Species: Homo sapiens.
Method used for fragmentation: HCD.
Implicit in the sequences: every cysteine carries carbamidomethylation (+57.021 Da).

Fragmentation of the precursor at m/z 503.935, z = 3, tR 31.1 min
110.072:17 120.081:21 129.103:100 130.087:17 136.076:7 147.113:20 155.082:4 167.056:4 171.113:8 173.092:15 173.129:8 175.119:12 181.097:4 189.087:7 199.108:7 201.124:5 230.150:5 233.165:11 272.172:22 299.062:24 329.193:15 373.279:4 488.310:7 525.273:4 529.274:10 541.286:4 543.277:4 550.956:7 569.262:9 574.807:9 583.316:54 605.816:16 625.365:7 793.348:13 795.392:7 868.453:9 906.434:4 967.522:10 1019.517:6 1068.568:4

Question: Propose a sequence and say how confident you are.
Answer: {"N[Deamidated]TKPTVNEHDLLK": "very strong, 99%"}

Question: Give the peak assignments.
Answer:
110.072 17 Imm-H
120.081 21 none
129.103 100 y1-H2O
130.087 17 y1-NH3
136.076 7 none
147.113 20 y1
155.082 4 none
167.056 4 none
171.113 8 none
173.092 15 b3 2+
173.129 8 none
175.119 12 none
181.097 4 none
189.087 7 a2
199.108 7 none
201.124 5 none
230.150 5 none
233.165 11 none
272.172 22 none
299.062 24 none
329.193 15 none
373.279 4 y3
488.310 7 y4
525.273 4 b5-H2O
529.274 10 none
541.286 4 none
543.277 4 b5
550.956 7 none
569.262 9 b10 2+
574.807 9 y10-NH3 2+
583.316 54 y10 2+
605.816 16 none
625.365 7 y5
793.348 13 none
795.392 7 none
868.453 9 y7
906.434 4 none
967.522 10 y8
1019.517 6 none
1068.568 4 y9

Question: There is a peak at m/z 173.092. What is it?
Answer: The ion b3 2+ accounts for m/z 173.092: the first 3 residues (NTK), charge 2+.

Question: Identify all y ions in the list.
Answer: y1, y3, y4, y5, y7, y8, y9 and y10.

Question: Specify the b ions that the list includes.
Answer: b3, b5 and b10.